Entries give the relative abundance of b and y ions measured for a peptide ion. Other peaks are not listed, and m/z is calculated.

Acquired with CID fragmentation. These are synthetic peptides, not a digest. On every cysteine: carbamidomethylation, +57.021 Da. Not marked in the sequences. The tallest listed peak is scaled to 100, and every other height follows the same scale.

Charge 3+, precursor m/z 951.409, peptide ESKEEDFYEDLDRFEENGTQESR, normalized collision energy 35
{310.654, 1.00%}(y5(2+))  {345.177, 2.00%}(b3)  {391.194, 2.00%}(y3)  {474.219, 2.00%}(b4)  {519.252, 3.00%}(y4)  {579.235, 2.00%}(b9(2+))
{603.262, 4.00%}(b5)  {620.300, 3.00%}(y5)  {677.321, 56.01%}(y6)  {693.291, 2.00%}(b11(2+))  {718.289, 5.00%}(b6)  {734.327, 9.00%}(y12(2+))
{791.364, 66.99%}(y7)  {848.382, 28.00%}(y14(2+))  {865.357, 3.00%}(b7)  {902.389, 9.00%}(b14(2+))  {912.903, 21.00%}(y15(2+))  {920.407, 26.00%}(y8)
{966.910, 1.00%}(b15(2+))  {994.435, 46.00%}(y16(2+))  {1028.421, 3.00%}(b8)  {1031.432, 6.00%}(b16(2+))  {1049.449, 4.00%}(y9)  {1067.969, 100.00%}(y17(2+))
{1088.453, 3.00%}(b17(2+))  {1116.964, 4.00%}(b18(2+))  {1125.483, 47.00%}(y18(2+))  {1157.463, 4.00%}(b9)  {1190.004, 60.99%}(y19(2+))  {1196.518, 6.00%}(y10)
{1231.517, 2.00%}(b20(2+))  {1254.525, 66.99%}(y20(2+))  {1272.490, 5.00%}(b10)  {1296.038, 4.00%}(b21(2+))  {1318.573, 2.00%}(y21(2+))  {1352.619, 2.00%}(y11)
{1500.601, 2.00%}(b12)

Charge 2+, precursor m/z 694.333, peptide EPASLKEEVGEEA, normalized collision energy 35
{219.098, 5.00%}(y2)  {298.140, 2.00%}(b3)  {348.140, 2.00%}(y3)  {405.162, 10.00%}(y4)  {442.722, 2.00%}(b8(2+))  {445.709, 2.00%}(y8(2+))
{492.256, 3.00%}(b9(2+))  {498.256, 3.00%}(b5)  {502.251, 2.00%}(y9(2+))  {504.230, 10.00%}(y5)  {520.767, 7.00%}(b10(2+))  {545.767, 5.00%}(y10(2+))
{581.285, 7.00%}(y11(2+))  {585.288, 12.00%}(b11(2+))  {626.351, 9.00%}(b6)  {629.812, 10.00%}(y12(2+))  {633.273, 3.00%}(y6)  {649.809, 100.00%}(b12(2+))
{755.393, 4.00%}(b7)  {762.315, 7.00%}(y7)  {884.436, 3.00%}(b8)  {890.410, 16.00%}(y8)  {983.504, 9.00%}(b9)  {1003.494, 6.00%}(y9)
{1040.526, 2.00%}(b10)  {1090.526, 3.00%}(y10)  {1161.563, 1.00%}(y11)  {1169.568, 5.00%}(b11)

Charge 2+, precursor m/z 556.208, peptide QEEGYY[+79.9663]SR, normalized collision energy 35
{175.119, 5.81%}(y1)  {258.108, 8.14%}(b2)  {262.151, 25.58%}(y2)  {363.136, 4.65%}(y5(2+))  {387.151, 3.49%}(b3)  {427.658, 66.27%}(y6(2+))
{492.179, 1.16%}(y7(2+))  {668.244, 26.75%}(y4)  {725.265, 100.00%}(y5)  {854.308, 13.96%}(y6)